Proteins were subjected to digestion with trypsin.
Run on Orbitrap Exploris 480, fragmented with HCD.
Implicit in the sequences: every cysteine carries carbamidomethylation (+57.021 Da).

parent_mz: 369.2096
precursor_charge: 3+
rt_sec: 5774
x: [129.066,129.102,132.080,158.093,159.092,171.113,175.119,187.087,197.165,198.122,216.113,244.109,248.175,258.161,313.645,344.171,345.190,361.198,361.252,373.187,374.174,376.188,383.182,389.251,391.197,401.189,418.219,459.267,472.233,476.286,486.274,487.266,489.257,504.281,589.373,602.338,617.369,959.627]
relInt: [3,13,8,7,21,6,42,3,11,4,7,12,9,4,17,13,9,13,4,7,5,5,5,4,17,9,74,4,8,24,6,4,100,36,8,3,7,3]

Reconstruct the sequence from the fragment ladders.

The precursor sits at m/z 369.2096 with charge 3+, so the neutral mass is 1104.607 Da.

Starting from water plus a proton (19.018), the y series reads from the C-terminus:
y1 175.119: +156.101 = R
y2 361.198: +186.079 = W
y3 418.219: +57.021 = G
y4 489.257: +71.038 = A
y5 602.338: +113.081 = L/I
MH+ minus the last y ion: 503.28 = an open gap

From a start of one proton (1.007), the b ions read from the N-terminal end:
b ion 391.197: +390.190 = an open gap
b ion 504.281: +113.084 = L/I
b ion 617.369: +113.088 = L/I

These singly charged ions give only part of the sequence: [390.190]LLAGWR. Read L as L or I.

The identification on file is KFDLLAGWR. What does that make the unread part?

390.190 Da is KFD, whose residues add up to 390.190.
Its calculated mass is 1104.608 Da, and the precursor gives 1104.607.

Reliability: very high, 99%
Ions assigned: {"y1": 175.119, "y2": 361.198, "y3": 418.219, "y4": 489.257, "y5": 602.338, "b3": 391.197, "b4": 504.281, "b5": 617.369, "y1-NH3": 158.093, "y2-NH3": 344.171, "y3-NH3": 401.189, "y4-NH3": 472.233, "b2-H2O": 258.161, "b3-H2O": 373.187, "b3-NH3": 374.174, "b4-H2O": 486.274, "a2": 248.175, "a4": 476.286, "a5": 589.373, "int(AG)": 129.066, "int(GW-CO)": 216.113, "int(GW)": 244.109, "int(FDL)": 376.188, "W immonium": 159.092}